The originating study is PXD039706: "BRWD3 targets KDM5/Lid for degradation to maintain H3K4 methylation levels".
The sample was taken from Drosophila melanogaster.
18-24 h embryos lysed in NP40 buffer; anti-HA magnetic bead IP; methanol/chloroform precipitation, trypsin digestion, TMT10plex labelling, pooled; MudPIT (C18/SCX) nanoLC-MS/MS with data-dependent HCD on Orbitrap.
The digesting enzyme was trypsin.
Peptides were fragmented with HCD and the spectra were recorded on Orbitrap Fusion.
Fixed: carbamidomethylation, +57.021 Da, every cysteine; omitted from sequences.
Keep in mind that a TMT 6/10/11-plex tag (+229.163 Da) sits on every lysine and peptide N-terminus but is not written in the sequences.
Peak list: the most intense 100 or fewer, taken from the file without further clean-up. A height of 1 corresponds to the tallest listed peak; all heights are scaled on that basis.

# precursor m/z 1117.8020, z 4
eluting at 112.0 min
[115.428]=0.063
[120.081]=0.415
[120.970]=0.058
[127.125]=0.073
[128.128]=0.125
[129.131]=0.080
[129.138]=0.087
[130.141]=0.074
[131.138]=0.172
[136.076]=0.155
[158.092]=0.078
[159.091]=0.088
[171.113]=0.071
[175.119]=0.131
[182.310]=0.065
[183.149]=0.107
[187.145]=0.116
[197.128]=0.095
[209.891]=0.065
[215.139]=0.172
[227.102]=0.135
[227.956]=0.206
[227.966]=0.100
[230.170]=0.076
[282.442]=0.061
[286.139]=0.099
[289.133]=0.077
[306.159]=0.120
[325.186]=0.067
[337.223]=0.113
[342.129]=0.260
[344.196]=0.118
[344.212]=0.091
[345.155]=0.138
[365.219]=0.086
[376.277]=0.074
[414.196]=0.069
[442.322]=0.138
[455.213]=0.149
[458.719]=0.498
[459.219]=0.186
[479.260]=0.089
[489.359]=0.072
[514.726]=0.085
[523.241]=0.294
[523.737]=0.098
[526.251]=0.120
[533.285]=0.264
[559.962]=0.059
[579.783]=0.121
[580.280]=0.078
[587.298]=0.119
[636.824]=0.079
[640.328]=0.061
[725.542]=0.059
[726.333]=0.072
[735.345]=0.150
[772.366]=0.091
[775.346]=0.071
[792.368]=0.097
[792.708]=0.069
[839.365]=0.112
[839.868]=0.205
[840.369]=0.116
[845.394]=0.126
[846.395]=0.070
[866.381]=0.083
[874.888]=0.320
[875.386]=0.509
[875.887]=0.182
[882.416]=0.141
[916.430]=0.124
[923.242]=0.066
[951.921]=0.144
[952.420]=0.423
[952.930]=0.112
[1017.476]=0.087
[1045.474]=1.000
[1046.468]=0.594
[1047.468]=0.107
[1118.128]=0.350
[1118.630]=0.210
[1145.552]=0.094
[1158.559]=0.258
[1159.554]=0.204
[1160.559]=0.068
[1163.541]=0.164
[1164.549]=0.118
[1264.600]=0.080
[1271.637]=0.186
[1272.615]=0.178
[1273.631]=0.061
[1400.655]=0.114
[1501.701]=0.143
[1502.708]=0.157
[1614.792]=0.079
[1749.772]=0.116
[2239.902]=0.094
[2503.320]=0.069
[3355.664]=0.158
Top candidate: ANGDGSNAEILLTSGLDAPEDLAVDWLTQNIYFSDNIMR (prob. 90%)
Molecular formula: C192[13C]4H304N49[15N]O67S
Calculated mass: 4467.1743 Da
Explained intensity: 47%
Cleavages seen: 16 of 38
Fragment matches:
175.119	y1 +R
306.159	y2 +M
533.285	y4 +NI
735.345	y6 +SD
882.416	y7 +F
523.241	y8^2 +Y
579.783	y9^2 +I
1400.655	y11 +QN
1501.701	y12 +T
1614.792	y13 +L
587.298	b4
845.394	b7 +GSN
916.430	b8 +A
1045.474	b9 +E
1158.559	b10 +I
1271.637	b11 +L
158.092	y1-NH3
289.133	y2-NH3
514.726	y8-NH3^2
1017.476	a9
286.139	internal GLD
342.129	internal PED
455.213	internal PEDL
526.251	internal PEDLA
120.081	imm F
136.076	imm Y
159.091	imm W
230.170	whole tag
127.125	reporter
128.128	reporter
129.131	reporter
129.138	reporter
130.141	reporter
131.138	reporter
580.280	y9^2+i
846.395	b7+i
1046.468	b9+i
1047.468	b9+2i
1159.554	b10+i
1160.559	b10+2i
1502.708	y12+i